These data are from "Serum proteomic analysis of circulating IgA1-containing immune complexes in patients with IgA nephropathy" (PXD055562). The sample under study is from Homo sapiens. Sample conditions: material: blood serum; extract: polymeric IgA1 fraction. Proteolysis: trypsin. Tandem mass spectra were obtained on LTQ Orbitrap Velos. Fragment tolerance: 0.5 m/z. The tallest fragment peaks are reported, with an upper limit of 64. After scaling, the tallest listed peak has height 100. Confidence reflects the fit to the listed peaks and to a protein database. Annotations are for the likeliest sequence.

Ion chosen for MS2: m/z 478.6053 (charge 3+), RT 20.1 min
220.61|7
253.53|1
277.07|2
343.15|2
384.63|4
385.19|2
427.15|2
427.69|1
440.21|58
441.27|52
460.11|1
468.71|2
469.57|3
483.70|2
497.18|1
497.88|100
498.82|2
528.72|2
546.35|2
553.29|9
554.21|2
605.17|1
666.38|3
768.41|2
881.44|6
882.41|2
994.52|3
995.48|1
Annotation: y3 at 343.15, y9 at 881.44, y13 3+ at 440.21, b5 at 553.29, b5 2+ at 277.07, b5 13C at 554.21, y9 13C at 882.41
ID: DSHGRVAIVVGAPR [long shot]